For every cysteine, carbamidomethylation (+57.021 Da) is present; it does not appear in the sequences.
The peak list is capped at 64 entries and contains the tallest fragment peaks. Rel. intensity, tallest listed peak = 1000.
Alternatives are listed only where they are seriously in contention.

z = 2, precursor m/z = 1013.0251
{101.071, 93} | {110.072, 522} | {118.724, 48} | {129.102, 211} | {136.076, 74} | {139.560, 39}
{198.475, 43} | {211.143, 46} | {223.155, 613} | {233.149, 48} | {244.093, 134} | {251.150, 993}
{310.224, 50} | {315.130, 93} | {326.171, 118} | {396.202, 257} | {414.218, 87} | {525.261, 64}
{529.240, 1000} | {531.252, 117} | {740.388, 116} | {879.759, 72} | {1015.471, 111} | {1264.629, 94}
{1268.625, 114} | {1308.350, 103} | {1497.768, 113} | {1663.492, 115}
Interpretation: HLYDPKLGTDQPLDQATI (prob. 90%)
Mods: none; Chemical formula: C90H141N23O30; Mass error: +7.0 ppm; Matched intensity: 79%; Bond coverage: 5 of 17; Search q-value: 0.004; Organism: Mus musculus; Observed mass: 2024.036 Da; Residues the ladder does not order: H1-L2, P5-Q11, P12-A16, T17-I18
Marked peaks:
{101.071, 93} Q immonium | {110.072, 522} H immonium | {118.724, 48} ? | {129.102, 211} ? | {136.076, 74} Y immonium | {139.560, 39} ?
{198.475, 43} ? | {211.143, 46} int(PL) | {223.155, 613} a2 | {233.149, 48} y2 | {244.093, 134} int(DQ) | {251.150, 993} b2
{310.224, 50} ? | {315.130, 93} int(DQA) | {326.171, 118} int(PLD) | {396.202, 257} b3-H2O | {414.218, 87} b3 | {525.261, 64} ?
{529.240, 1000} b4 | {531.252, 117} ? | {740.388, 116} y7-NH3 | {879.759, 72} ? | {1015.471, 111} ? | {1264.629, 94} ?
{1268.625, 114} b11 | {1308.350, 103} ? | {1497.768, 113} ? | {1663.492, 115} ?

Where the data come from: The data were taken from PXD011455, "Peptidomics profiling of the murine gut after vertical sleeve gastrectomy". Organism(s): Mus musculus. Recorded for this sample: extract: 80% acetonitrile supernatant, HLB solid phase extraction, reduced and alkylated peptides. Protease: none. Mass spectrometer: Q Exactive.